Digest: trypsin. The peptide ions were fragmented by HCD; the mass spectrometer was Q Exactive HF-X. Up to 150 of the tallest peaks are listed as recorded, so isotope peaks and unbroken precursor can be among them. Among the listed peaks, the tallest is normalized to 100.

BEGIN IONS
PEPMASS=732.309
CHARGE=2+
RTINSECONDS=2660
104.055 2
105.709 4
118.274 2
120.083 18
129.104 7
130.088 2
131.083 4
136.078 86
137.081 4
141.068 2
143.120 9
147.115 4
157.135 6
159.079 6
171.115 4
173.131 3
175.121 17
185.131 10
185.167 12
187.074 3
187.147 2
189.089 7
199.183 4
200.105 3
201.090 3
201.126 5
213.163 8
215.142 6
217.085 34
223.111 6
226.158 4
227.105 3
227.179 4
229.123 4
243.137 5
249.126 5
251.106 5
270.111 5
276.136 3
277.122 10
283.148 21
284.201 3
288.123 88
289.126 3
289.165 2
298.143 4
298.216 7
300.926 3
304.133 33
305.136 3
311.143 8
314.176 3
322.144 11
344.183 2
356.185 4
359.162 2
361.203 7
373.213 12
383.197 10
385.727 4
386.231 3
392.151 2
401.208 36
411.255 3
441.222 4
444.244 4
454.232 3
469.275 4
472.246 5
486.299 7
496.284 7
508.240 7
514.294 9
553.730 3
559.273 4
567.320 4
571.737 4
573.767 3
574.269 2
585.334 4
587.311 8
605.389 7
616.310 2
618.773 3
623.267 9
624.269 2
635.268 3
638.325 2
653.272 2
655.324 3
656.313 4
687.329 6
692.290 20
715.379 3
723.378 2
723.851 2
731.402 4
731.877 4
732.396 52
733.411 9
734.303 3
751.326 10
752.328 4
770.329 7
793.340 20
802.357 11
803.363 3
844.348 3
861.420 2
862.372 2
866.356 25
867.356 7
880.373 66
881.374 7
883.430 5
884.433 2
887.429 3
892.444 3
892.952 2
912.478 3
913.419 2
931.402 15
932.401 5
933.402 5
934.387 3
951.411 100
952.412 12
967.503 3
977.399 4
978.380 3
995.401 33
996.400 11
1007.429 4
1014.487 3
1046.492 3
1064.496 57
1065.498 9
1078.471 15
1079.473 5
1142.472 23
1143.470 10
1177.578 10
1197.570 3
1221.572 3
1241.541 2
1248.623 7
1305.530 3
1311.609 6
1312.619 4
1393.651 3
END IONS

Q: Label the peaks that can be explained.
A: 175.121 = y1 +R, 361.203 = y2 +W, 508.240 = y3 +M[Oxidation], 623.267 = y4 +D, 751.326 = y5 +Q, 866.356 = y6 +D, 995.401 = y7 +E, 1142.472 = y8 +F, 571.737 = y8++, 1305.530 = y9 +Y, 653.272 = y9++, 159.079 = b2 +AS, 322.144 = b3 +Y, 444.244 = y3-CH4SO, 559.273 = y4-CH4SO, 687.329 = y5-CH4SO, 734.303 = y5-NH3, 802.357 = y6-CH4SO, 931.402 = y7-CH4SO, 977.399 = y7-H2O, 978.380 = y7-NH3, 1078.471 = y8-CH4SO, 1241.541 = y9-CH4SO, 141.068 = b2-H2O, 304.133 = b3-H2O, 131.083 = a2, 392.151 = FED internal, 104.055 = M immonium, 120.083 = F immonium, 136.078 = Y immonium, 137.081 = Y immonium isotope, 305.136 = b3-H2O isotope, 624.269 = y4 isotope, 752.328 = y5 isotope, 803.363 = y6-CH4SO isotope, 867.356 = y6 isotope, 932.401 = y7-CH4SO isotope, 933.402 = y7-CH4SO 2nd isotope, 996.400 = y7 isotope, 1079.473 = y8-CH4SO isotope, 1143.470 = y8 isotope

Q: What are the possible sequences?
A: {"ASYFEDQDM[Oxidation]WR": "confident"}